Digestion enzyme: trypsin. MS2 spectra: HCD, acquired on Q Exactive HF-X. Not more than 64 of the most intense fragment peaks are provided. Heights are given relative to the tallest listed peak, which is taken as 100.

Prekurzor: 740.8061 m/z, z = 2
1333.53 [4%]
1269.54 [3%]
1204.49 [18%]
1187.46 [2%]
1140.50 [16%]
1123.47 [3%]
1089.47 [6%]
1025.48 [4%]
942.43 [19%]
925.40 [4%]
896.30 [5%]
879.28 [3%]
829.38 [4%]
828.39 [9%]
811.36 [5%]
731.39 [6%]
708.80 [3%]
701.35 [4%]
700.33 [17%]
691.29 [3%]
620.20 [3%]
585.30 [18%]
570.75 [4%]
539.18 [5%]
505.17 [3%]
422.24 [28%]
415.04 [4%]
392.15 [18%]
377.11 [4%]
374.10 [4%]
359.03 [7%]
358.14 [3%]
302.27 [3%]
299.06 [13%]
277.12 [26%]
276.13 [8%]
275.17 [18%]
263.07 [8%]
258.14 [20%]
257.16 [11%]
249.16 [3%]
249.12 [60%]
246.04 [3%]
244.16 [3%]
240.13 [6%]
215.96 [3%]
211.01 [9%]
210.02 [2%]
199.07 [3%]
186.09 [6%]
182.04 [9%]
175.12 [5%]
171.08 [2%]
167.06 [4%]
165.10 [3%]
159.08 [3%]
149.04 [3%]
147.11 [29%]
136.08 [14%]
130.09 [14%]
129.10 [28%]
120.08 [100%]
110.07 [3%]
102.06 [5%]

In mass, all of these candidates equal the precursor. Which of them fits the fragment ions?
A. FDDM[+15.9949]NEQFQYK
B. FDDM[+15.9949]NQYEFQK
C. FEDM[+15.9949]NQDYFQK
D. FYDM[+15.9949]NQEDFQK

C
The b and y ion matches total 4 for A, 4 for B, 14 for C and 4 for D.

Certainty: secure, 99%
Explained peaks: 147.11 (y1), 275.17 (y2), 422.24 (y3), 585.30 (y4), 700.33 (y5), 828.39 (y6), 942.43 (y7), 1089.47 (y8), 1204.49 (y9), 1333.53 (y10), 277.12 (b2), 392.15 (b3), 539.18 (b4), 896.30 (b7), 129.10 (y1-H2O), 130.09 (y1-NH3), 257.16 (y2-H2O), 258.14 (y2-NH3), 811.36 (y6-NH3), 925.40 (y7-NH3), 1140.50 (y9-CH4SO), 1187.46 (y9-NH3), 1269.54 (y10-CH4SO), 879.28 (b7-NH3), 249.12 (a2), 708.80 (precursor-CH4SO++), 263.07 (int. DM[+15.9949]), 276.13 (int. FQ), 358.14 (int. NQD), 377.11 (int. DM[+15.9949]N), 505.17 (int. DM[+15.9949]NQ), 102.06 (Imm-E), 120.08 (Imm-F), 136.08 (Imm-Y)